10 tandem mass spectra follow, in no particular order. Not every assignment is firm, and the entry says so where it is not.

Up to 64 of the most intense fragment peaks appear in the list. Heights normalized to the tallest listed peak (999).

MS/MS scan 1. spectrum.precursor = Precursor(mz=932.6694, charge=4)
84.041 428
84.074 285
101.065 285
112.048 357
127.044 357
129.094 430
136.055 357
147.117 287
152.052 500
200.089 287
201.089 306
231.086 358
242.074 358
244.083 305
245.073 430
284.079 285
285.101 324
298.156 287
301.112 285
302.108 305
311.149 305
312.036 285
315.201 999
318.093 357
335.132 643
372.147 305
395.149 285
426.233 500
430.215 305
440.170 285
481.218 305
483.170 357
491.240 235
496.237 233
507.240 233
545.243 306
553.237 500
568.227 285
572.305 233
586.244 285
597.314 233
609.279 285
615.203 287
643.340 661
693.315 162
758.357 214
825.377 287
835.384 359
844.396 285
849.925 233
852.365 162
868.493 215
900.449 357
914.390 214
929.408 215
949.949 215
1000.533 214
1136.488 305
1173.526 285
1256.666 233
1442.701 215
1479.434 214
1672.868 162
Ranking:
* GS(+79.97)DESDDAKTEAQVQSTAEAGQDVAKEEQAQEPAK | speculative
* GSDESDDAKT(+79.97)EAQVQSTAEAGQDVAKEEQAQEPAK | speculative
* GSDESDDAKTEAQVQS(+79.97)TAEAGQDVAKEEQAQEPAK | speculative
* GSDES(+79.97)DDAKTEAQVQSTAEAGQDVAKEEQAQEPAK | speculative
Fragment assignments for the leading candidate:
y2-NH3^2	101.065
b3-H3PO4	242.074
GQD internal	301.112
y3	315.201
SDD internal	318.093
y4-H2O	426.233
y5	572.305
y6	643.340
y16^2	849.925
y8	900.449
y18^2	949.949
y13	1442.701

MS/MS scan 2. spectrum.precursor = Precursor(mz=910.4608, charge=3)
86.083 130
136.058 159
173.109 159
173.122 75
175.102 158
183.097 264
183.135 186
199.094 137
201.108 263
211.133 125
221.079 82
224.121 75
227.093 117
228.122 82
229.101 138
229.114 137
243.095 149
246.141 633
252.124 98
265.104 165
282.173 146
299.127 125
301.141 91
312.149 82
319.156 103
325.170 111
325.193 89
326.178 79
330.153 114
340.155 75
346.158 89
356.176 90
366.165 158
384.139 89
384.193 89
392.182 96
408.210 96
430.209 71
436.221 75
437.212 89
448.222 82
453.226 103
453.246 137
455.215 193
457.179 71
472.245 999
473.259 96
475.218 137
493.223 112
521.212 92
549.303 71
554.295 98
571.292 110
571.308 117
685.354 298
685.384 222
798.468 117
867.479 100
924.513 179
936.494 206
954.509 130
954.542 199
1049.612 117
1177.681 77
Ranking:
* VTVEYYGAQTPLNQLSS(+79.97)INVPEAR | tentative
* VTVEYYGAQTPLNQLS(+79.97)SINVPEAR | speculative
Fragment assignments for the leading candidate:
y4	472.245
y5-NH3	554.295
y5	571.308
y6	685.354
y8-H3PO4	867.479
y9-H3PO4	954.509

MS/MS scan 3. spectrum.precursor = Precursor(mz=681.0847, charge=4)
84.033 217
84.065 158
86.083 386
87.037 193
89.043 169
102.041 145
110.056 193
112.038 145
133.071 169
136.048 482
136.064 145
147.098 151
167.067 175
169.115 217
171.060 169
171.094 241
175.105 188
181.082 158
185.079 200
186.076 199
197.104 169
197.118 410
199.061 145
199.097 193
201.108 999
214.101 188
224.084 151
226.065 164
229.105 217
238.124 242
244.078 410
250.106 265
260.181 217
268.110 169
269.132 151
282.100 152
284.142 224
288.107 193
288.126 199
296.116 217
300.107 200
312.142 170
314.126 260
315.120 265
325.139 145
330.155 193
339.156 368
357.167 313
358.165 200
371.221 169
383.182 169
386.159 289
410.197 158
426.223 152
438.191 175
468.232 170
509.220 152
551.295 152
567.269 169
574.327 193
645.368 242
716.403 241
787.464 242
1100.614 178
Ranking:
* DITAS(+79.97)PVLSETAPTSAPSEAAAANEIK | tentative
* DIT(+79.97)ASPVLSETAPTSAPSEAAAANEIK | speculative
Fragment assignments for the leading candidate:
b6-H3PO4	567.269
y5	574.327
y6	645.368
y7	716.403

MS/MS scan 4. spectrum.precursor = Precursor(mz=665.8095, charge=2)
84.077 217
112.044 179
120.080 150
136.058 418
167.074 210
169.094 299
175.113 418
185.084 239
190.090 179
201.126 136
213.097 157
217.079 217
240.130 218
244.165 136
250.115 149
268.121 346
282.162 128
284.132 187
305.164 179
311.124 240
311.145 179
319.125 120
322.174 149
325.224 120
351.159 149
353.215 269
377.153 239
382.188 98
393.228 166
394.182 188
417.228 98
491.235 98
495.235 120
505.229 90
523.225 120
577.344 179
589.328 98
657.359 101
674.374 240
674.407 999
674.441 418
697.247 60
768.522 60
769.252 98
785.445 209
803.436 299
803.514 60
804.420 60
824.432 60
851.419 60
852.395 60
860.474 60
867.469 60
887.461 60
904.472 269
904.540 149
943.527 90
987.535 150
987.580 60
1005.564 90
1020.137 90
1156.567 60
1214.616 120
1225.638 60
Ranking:
* SGTT(+79.97)TEPAIAFR | fair
* SGT(+79.97)TTEPAIAFR | speculative
* S(+79.97)GTTTEPAIAFR | speculative
From protein: Glucose-6-phosphate isomerase (pgi, P80860)
Location: 145-156
Fragment assignments for the leading candidate:
immonium F	120.080
y2-NH3	305.164
PAIA internal	353.215
y3	393.228
y5	577.344
y6-NH3	657.359
y6	674.407
y7-H2O	785.445
y7	803.436
y8-NH3	887.461
y8	904.472
y9-H3PO4	987.535

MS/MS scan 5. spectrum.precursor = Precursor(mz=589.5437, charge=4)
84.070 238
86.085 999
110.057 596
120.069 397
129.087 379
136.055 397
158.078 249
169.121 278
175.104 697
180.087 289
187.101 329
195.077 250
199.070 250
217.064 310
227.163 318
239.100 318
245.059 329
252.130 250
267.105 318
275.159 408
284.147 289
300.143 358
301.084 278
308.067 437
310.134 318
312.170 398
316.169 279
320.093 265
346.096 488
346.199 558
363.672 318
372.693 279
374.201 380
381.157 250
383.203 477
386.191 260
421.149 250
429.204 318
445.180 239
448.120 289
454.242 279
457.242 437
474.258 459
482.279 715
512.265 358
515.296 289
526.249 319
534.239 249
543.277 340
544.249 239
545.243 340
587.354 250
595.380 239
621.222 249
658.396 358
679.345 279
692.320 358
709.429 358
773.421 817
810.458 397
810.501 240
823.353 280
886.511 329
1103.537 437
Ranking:
* IIM(+15.99)C(+57.02)SAMGQQSM(+15.99)VIDAIQAGAK | fair
* IIM(+15.99)C(+57.02)SAM(+15.99)GQQSMVIDAIQAGAK | speculative
* IIMC(+57.02)SAM(+15.99)GQQSM(+15.99)VIDAIQAGAK | speculative
From protein: Chemotaxis protein CheY (cheY, P24072)
Location: 78-99
Fragment assignments for the leading candidate:
y5-NH3	457.242
y5	474.258
b4	534.239
y6	587.354
y7	658.396
b6	692.320
y8	773.421
b7	823.353
y9	886.511

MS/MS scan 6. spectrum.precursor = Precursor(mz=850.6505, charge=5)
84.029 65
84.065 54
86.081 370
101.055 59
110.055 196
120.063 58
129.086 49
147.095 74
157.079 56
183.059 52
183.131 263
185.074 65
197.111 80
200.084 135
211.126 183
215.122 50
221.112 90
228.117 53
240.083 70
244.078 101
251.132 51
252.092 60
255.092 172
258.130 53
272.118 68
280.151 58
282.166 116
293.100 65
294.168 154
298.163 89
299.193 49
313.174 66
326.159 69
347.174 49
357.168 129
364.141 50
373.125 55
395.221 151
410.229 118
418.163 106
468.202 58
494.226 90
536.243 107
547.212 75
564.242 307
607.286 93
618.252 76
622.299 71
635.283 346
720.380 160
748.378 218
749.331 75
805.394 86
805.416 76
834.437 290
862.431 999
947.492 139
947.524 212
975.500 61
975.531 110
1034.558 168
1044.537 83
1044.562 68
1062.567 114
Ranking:
* DRYEAIGGISPLAQITEQQAHNLEQHLNEIQDEITFK | tentative
Fragment assignments:
a4	536.243
b4-NH3	547.212
b4	564.242
a5	607.286
b5-NH3	618.252
b5	635.283
b7	805.394
b16-H2O^2	834.437
y7-H2O	862.431
a9	947.492
b9	975.500

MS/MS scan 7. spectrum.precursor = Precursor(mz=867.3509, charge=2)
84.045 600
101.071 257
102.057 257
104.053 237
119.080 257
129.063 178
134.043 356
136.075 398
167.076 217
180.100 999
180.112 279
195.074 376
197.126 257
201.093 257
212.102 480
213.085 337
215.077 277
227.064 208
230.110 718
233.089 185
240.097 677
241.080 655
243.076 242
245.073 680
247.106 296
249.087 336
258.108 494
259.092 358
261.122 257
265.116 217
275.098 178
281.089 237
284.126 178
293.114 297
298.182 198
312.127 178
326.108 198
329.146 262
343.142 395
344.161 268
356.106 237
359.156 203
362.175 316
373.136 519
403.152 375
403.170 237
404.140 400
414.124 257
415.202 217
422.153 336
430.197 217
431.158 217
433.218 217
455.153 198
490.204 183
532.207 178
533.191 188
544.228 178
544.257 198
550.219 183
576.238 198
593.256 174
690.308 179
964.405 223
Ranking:
* LM(+15.99)TAEQYEEMTQED | good
Explained intensity: 25%
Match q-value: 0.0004
From protein: Glycine cleavage system H protein (gcvH, O32174)
Location: 114-127
Fragment assignments:
immonium E-H2O	84.045
immonium Q	101.071
immonium M	104.053
y1	134.043
immonium Y	136.075
b2-CH4SO	197.126
y2-H2O	245.073
b2	261.122
b3-H2O	344.161
b3	362.175
y3-H2O	373.136
b4-H2O	415.202
b4	433.218
b6	690.308
b8-H2O	964.405

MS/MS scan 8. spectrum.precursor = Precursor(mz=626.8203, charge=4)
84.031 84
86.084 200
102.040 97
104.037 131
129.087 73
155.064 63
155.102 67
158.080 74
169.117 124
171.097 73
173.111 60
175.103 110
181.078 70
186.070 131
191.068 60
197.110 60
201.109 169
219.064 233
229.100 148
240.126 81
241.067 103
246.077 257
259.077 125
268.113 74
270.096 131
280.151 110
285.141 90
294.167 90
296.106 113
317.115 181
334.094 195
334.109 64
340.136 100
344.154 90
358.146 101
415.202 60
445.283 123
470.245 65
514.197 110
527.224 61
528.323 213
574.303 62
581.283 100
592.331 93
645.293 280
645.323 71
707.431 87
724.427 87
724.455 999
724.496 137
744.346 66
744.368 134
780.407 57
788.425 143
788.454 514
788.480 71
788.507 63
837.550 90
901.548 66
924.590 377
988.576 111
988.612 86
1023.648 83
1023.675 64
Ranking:
* M(+15.99)ADPTIVEEVMNAVSIPVM(+15.99)AKAR | good
Explained intensity: 31%
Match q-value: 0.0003
From protein: Pyridoxal 5'-phosphate synthase subunit PdxS (pdxS, P37527)
Location: 61-83
Fragment assignments:
b3	334.109
y4	445.283
b5-H2O	514.197
y5	592.331
b6	645.293
y7-CH4SO	724.455
b7	744.368
y7	788.454
y8	901.548
y9	988.576
y10-CH4SO	1023.648

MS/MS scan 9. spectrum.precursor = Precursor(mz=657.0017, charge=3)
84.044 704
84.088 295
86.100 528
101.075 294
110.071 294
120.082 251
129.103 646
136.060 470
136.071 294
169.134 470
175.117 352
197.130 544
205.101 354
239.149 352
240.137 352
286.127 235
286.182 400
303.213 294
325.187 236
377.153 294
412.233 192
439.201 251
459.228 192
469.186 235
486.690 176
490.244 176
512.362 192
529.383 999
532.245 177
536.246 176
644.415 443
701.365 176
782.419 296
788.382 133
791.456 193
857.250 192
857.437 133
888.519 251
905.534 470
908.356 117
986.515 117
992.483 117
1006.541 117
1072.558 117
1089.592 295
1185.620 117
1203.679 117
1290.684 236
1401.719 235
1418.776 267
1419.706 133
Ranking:
* KQPVQSNTT(+79.97)NFDILKR | tentative
* KQPVQSNT(+79.97)TNFDILKR | speculative
From protein: Cell cycle protein GpsB (gpsB, P0CI74)
Location: 68-83
Fragment assignments for the leading candidate:
immonium Q-NH3	84.044
immonium F	120.082
y1	175.117
b2-H2O	239.149
b2-NH3	240.137
y2-NH3	286.182
y2	303.213
QPV internal	325.187
y4-NH3	512.362
y4	529.383
y5	644.415
b7	782.419
y7	905.534
y9-H3PO4	1089.592
y11-H3PO4	1290.684

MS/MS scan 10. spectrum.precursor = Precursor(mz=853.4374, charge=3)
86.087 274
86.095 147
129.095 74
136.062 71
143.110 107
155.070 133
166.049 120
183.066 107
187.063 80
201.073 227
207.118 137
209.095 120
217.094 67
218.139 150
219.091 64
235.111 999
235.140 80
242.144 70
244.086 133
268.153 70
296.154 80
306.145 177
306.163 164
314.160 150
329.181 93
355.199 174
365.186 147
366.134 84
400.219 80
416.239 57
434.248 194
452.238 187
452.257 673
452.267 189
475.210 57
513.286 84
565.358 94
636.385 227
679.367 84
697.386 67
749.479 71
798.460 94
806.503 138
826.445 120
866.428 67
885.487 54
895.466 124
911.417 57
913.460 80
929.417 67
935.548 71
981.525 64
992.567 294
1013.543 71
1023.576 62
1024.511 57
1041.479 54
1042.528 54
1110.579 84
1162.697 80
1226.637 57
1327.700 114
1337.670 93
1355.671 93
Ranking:
* EAILNRESQSS(+79.97)TGIGEGIAIPHAK | speculative
* EAILNRESQS(+79.97)STGIGEGIAIPHAK | speculative
* EAILNRESQSST(+79.97)GIGEGIAIPHAK | speculative
* EAILNRES(+79.97)QSSTGIGEGIAIPHAK | speculative
From protein: PTS system fructose-specific EIIABC component (fruA, P71012)
Location: 46-69
Fragment assignments for the leading candidate:
immonium L/I	86.095
TGIG internal	329.181
y4	452.257
y6	636.385
b6	697.386
y7	749.479
y8	806.503
b7	826.445
a8	885.487
b8-H2O	895.466
b8	913.460
y9	935.548
y10	992.567
b9-NH3	1024.511
b13-H3PO4	1355.671

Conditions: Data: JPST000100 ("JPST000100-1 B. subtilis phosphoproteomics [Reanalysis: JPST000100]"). In terms of species, the sample is from Bacillus subtilis. Digest: trypsin. Analysis was carried out on TripleTOF 5600.